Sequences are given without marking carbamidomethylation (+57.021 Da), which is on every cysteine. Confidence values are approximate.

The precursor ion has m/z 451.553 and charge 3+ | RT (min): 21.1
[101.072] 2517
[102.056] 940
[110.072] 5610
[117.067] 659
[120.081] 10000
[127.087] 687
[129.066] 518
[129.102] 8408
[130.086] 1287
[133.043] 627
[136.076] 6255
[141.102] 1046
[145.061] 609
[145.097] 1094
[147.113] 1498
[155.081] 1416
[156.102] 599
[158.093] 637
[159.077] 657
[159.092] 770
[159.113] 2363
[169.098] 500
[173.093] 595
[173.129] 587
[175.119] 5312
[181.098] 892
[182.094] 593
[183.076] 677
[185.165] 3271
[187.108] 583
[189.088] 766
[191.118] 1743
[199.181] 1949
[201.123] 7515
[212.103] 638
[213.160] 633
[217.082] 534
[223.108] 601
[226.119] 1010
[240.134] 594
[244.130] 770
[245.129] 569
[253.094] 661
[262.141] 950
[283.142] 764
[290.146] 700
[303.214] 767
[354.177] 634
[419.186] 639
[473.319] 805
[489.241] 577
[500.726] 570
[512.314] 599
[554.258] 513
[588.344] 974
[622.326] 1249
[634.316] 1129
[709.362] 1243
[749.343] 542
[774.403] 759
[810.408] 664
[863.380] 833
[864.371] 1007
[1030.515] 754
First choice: DIQADTSGDFKR
Conf.: 90%
Modifications: none | Molecular formula: C56H89N17O22 | Bonds covered: 5 of 11 | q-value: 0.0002 | Species: Elysia crispata | Measured neutral mass: 1351.637 Da | Order not shown by the fragments: D1-D5, G8-F10
Peak identities: 175.119 = y1; 303.214 = y2; 622.326 = y5; 709.362 = y6; 810.408 = y7; 158.093 = y1-NH3; 554.258 = y10-NH3 2+; 201.123 = a2; 101.072 = immonium Q; 120.081 = immonium F

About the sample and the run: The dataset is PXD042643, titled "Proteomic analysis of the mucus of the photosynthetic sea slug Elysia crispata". In terms of species, the sample is from Elysia crispata. The sample: material: mucus; time: adult. Protein cleavage by trypsin. The instrument in this experiment was Q Exactive; ions were fragmented by HCD.